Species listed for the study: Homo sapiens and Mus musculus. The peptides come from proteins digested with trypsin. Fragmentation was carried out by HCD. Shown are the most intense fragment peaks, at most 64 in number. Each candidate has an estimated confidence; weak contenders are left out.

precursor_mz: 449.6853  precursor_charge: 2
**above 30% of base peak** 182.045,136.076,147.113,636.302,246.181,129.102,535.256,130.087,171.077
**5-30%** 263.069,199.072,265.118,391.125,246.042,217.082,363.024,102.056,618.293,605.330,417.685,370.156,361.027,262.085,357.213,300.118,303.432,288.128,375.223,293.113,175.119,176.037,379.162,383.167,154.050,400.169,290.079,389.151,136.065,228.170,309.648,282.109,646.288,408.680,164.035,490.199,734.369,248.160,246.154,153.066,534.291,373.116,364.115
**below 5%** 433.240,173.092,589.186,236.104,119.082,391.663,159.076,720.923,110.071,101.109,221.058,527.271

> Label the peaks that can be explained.
101.109,immonium K
102.056,immonium E
129.102,y1-H2O
130.087,y1-NH3
147.113,y1
199.072,b2-CH4SO
228.170,y2-H2O
246.181,y2
263.069,b2
300.118,b3-CH4SO
309.648,y5-H2O^2+
357.213,y3-H2O
364.115,b3
373.116,int. TC(cam)E-H2O
375.223,y3
383.167,y6-H2O^2+
389.151,int. C(cam)EV
391.125,int. TC(cam)E
417.685,p-CH4SO^2+
490.199,int. TC(cam)EV
535.256,y4
618.293,y5-H2O
636.302,y5

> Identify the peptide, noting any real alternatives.
DM(ox)TC(cam)EVK, 98%